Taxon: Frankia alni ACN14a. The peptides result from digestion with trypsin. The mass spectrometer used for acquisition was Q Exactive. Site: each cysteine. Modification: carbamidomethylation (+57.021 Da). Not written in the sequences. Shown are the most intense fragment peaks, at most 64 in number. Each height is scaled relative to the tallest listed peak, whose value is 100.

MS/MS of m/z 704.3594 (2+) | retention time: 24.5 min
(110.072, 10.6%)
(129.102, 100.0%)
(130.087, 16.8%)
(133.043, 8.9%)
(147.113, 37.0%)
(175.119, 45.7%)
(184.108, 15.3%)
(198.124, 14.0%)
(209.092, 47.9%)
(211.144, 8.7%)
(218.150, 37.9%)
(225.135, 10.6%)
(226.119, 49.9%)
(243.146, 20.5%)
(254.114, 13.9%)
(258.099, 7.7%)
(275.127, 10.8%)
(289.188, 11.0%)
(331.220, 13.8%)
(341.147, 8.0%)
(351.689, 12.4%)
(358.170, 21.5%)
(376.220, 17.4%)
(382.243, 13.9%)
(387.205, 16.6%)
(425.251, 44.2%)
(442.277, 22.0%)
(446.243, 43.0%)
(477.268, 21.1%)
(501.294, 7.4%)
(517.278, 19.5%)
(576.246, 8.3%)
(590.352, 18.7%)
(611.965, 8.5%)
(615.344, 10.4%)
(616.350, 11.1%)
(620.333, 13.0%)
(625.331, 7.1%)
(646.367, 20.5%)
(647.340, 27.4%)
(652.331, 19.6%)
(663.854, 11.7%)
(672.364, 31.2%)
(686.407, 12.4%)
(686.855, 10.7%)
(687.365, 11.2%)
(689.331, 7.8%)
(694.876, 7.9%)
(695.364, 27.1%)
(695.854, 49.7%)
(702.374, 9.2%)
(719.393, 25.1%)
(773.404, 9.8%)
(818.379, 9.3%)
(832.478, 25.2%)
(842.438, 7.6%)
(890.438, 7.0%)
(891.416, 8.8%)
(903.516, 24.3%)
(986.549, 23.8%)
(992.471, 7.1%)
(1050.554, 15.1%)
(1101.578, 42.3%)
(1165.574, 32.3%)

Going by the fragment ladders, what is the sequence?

Precursor m/z = 704.3594, charge = 2+, neutral mass = 1406.704 Da.

y series | from C-terminus | start H2O + H+ (19.018):
y1 147.113: +128.095 = K
y2 218.150: +71.037 = A
y3 289.188: +71.038 = A
y4 376.220: +87.032 = S
y5 477.268: +101.048 = T
y6 590.352: +113.084 = L/I
y7 719.393: +129.041 = E
y8 832.478: +113.085 = L/I
y9 903.516: +71.038 = A
y10 1050.554: +147.038 = M(+15.99)
y11 1165.574: +115.020 = D
Remaining mass between the last y ion and MH+: 242.14 = maybe E + L/I, or K + N; order not shown

b ions, from the N-terminus, starting at a proton (1.007):
b2 243.146: +242.139 = maybe E + L/I, or K + N; order not shown
b3 358.170: +115.024 = D
b5 576.246: +218.076 = maybe A + M(+15.99), or M + S; order not shown
b6 689.331: +113.085 = L/I
b7 818.379: +129.048 = E

Partial sequence: <242.139>DM[+15.9949]ALELTSAAK. I and L are not distinguished.

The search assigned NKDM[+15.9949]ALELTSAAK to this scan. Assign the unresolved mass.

242.139: NK, 242.138 by calculation
Total: 1406.708 Da calculated, 1406.704 Da from the precursor.

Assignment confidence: high
Peak labels:
y1-18 129.102
y1-17 130.087
y1 147.113
y2 218.150
b2-18 225.135
b2-17 226.119
b2 243.146
y3 289.188
b3-17 341.147
y7-17(2+) 351.689
b3 358.170
y4 376.220
y5 477.268
b5 576.246
y6 590.352
y12-64(2+) 615.344
b6-64 625.331
y12(2+) 647.340
precursor-64(2+) 672.364
b6 689.331
precursor-17(2+) 695.854
y7-17 702.374
y7 719.393
b7 818.379
y8 832.478
y9 903.516
y10-64 986.549
y10 1050.554
y11-64 1101.578
y11 1165.574
Likely interfering peptide: HHILSNASCTTNCVAPMAK (3+), giving b2 275.127, y4 446.243, b4 501.294, y5 517.278, y6 616.350, b7 773.404